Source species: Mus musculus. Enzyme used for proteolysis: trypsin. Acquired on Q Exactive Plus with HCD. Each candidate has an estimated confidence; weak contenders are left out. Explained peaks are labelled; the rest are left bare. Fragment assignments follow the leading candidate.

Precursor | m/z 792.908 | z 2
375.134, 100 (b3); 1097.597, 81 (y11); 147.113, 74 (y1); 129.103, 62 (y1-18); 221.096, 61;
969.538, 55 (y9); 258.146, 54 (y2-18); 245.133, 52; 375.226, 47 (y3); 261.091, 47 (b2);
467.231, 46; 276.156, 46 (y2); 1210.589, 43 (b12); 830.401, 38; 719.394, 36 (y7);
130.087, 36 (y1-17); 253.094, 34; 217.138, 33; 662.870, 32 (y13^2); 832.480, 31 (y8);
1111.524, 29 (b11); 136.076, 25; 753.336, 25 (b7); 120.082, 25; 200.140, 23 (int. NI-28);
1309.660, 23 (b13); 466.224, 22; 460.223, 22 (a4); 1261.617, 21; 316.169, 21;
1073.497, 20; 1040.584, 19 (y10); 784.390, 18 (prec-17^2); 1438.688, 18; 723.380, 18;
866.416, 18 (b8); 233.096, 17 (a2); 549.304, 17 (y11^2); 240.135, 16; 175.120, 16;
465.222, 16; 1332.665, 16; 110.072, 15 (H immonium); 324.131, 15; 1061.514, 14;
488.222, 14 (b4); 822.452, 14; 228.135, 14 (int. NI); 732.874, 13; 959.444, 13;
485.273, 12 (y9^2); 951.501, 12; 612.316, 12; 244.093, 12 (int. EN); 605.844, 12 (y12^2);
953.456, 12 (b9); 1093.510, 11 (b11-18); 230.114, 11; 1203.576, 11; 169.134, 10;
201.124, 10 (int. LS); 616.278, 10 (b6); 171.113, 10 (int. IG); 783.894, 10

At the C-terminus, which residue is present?
K, lysine.

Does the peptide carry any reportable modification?
Nope.

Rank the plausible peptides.
MENIGAHLSSAVVEK
Conf.: 99%

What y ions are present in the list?
y1, y2, y3, y7, y8, y9, y10, y11, y12 and y13.

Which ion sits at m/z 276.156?
m/z: 276.156 | Ion: y2 | Description: the last 2 residues (EK), charge 1+